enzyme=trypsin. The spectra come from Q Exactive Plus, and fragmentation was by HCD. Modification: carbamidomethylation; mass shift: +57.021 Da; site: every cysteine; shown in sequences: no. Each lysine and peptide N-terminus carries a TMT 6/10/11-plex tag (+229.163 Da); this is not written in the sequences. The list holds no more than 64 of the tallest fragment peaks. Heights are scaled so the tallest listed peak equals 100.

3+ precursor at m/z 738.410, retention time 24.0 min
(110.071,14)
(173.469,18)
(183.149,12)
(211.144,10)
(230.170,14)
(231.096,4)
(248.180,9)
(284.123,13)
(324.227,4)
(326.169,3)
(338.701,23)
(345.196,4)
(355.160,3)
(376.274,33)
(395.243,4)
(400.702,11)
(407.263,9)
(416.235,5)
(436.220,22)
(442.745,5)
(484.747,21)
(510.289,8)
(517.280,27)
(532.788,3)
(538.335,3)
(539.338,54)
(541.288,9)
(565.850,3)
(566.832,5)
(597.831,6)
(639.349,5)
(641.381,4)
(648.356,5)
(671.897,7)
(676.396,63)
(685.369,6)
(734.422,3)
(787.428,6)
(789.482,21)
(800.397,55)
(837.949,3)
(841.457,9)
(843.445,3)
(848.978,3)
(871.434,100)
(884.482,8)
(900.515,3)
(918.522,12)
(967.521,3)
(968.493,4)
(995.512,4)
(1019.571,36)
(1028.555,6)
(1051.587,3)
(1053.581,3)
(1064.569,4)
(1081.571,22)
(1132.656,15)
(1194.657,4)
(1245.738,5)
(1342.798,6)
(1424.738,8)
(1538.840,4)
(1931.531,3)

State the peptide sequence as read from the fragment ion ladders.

Precursor m/z 738.410, charge 3+, neutral mass 2212.208 Da.

Here is the y series, read from the C-terminus and starting from water plus a proton (19.018):
y1 376.274: +357.256 = K(+229.16)
y2 539.338: +163.064 = Y
y3 676.396: +137.058 = H
y4 789.482: +113.086 = L/I
y5 918.522: +129.040 = E
y6 1019.571: +101.049 = T
y7 1132.656: +113.085 = L/I
y8 1245.738: +113.082 = L/I
y9 1342.798: +97.060 = P
Step from the final y ion to the whole peptide (MH+): 870.42 = an unresolved gap

b ions in order from the N-terminus, measured from a proton (1.007):
b1 345.196: +344.189 = D with the terminal +229.16
b2 416.235: +71.039 = A
b3 517.280: +101.045 = T
b5 685.369: +168.089 = a gap that may be A + P (this step gives no order)
b6 800.397: +115.028 = D
b7 871.434: +71.037 = A
b8 968.493: +97.059 = P
b9 1081.571: +113.078 = L/I
b10 1194.657: +113.086 = L/I
b12 1424.738: +230.081 = a gap that may be E + T (this step gives no order)

So far the sequence reads DAT(168.089 Da)DAPLLTELHYK, with masses in place of the unread parts. I and L are not distinguished.

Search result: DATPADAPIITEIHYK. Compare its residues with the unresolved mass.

The gap of 168.089 is PA, calculated 168.090.
Total: 2212.215 Da calculated, 2212.208 Da from the precursor.

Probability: 99%
Ions assigned:
| m/z | ion |
|---|---|
| 376.27 | y1 +K |
| 539.34 | y2 +Y |
| 676.40 | y3 +H |
| 338.70 | y3++ |
| 789.48 | y4 +I |
| 395.24 | y4++ |
| 918.52 | y5 +E |
| 1019.57 | y6 +T |
| 510.29 | y6++ |
| 1132.66 | y7 +I |
| 566.83 | y7++ |
| 1245.74 | y8 +I |
| 1342.80 | y9 +P |
| 671.90 | y9++ |
| 848.98 | y13++ |
| 345.20 | b1 +D |
| 416.24 | b2 +A |
| 517.28 | b3 +T |
| 685.37 | b5 +PA |
| 800.40 | b6 +D |
| 871.43 | b7 +A |
| 968.49 | b8 +P |
| 1081.57 | b9 +I |
| 1194.66 | b10 +I |
| 1424.74 | b12 +TE |
| 837.95 | b14++ +IH |
| 900.52 | y5-H2O |
| 843.45 | a7 |
| 1053.58 | a9 |
| 183.15 | internal PI-CO |
| 211.14 | internal PI |
| 231.10 | internal TE |
| 284.12 | internal PAD |
| 324.23 | internal PII |
| 355.16 | internal PADA |
| 110.07 | imm. H |
| 230.17 | intact tag |